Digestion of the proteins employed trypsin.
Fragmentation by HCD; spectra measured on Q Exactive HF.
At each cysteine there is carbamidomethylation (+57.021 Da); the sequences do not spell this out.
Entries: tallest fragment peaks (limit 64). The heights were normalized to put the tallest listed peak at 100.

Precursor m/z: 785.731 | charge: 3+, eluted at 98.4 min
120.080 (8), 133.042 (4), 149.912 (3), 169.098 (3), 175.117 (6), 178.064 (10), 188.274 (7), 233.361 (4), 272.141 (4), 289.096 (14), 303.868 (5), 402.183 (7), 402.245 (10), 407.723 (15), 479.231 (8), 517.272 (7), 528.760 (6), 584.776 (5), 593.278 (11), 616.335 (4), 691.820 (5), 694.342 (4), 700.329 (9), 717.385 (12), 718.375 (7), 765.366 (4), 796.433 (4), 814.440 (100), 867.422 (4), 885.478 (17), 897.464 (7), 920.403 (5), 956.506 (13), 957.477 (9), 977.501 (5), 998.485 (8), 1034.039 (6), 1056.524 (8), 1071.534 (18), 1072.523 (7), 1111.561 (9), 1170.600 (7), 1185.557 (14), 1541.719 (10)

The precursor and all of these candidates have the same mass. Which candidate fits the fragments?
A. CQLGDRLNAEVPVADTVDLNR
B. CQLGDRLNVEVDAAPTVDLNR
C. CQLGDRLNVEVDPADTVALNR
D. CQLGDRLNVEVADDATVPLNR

It's B: CQLGDRLNVEVDAAPTVDLNR. Matched fragment ions of the b and y series: 10 for A, 22 for B, 15 for C and 14 for D.

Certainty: firm
Peak labels:
133.04 a1
169.10 int(AP)
175.12 y1
272.14 y2-NH3
289.10 b2
402.18 b3
402.25 y3
407.72 y7++
479.23 b8++
517.27 y4
528.76 b9++
584.78 b10-NH3++
593.28 b10++
616.34 y5
691.82 b12-NH3++
700.33 b12++
717.39 y6
796.43 y7-H2O
814.44 y7
885.48 y8
956.51 y9
977.50 y18++
1034.04 y19++
1056.52 b9
1071.53 y10
1170.60 y11
1185.56 b10
1541.72 b14